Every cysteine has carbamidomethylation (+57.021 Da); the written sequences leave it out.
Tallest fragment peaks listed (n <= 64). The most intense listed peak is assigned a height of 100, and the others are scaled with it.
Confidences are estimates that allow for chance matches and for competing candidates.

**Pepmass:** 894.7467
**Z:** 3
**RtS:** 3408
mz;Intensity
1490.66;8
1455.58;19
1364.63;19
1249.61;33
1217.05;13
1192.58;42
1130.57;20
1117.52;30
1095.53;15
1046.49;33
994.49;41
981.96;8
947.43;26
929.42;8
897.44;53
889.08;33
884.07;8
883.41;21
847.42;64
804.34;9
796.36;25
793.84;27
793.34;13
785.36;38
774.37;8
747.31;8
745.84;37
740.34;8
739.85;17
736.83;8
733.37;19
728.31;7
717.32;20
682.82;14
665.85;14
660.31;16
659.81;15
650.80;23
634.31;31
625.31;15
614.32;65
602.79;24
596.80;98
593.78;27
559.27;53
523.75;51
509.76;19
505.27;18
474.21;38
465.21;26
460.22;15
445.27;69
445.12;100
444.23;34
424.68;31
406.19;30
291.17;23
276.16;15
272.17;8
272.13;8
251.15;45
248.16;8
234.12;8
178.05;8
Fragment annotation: b2 (251.15) | int. VDG (272.13) | y3 (291.17) | y4 (406.19) | b7^2+ (424.68) | int. PTFN (460.22) | b8-H2O^2+ (465.21) | b8^2+ (474.21) | y5 (505.27) | b9^2+ (523.75) | b10^2+ (559.27) | b11-H2O^2+ (593.78) | y11^2+ (596.80) | b11^2+ (602.79) | y12^2+ (625.31) | y6 (634.31) | b12-H2O^2+ (650.80) | b12^2+ (659.81) | b12^2+ 13C (660.31) | y13^2+ (682.82) | b13^2+ (717.32) | y7 (733.37) | b14-H2O^2+ (736.83) | y14^2+ (739.85) | b14^2+ (745.84) | b6 (747.31) | y15-H2O^2+ (774.37) | b15-H2O^2+ (785.36) | y8 (847.42) | p-NH3^3+ (889.08) | b8-H2O (929.42) | b8 (947.43) | y9 (994.49) | b9 (1046.49) | y10 (1095.53) | b10 (1117.52) | y11 (1192.58) | y12 (1249.61) | y13 (1364.63) | b14 (1490.66)
Interpretation: LHDEDHTVVASNN(+0.98)GPTFNVEVDGSK
Confidence: 0.98
Close rivals: nothing close
PTMs: deamidation on N13 | Chemical formula: C113H172N32O44 | Theoretical neutral mass: 2681.2205 Da | Matched intensity: 66% | Protein: Propionyl-CoA carboxylase alpha chain, mitochondrial (Pcca, P14882) | Order not shown by the fragments: L1-H2, D3-H6, G23-K25

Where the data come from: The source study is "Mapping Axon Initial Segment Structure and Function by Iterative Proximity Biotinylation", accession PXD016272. The sample comes from Rattus norvegicus. Enzymatic digestion was performed using trypsin. Tandem mass spectra were obtained by HCD.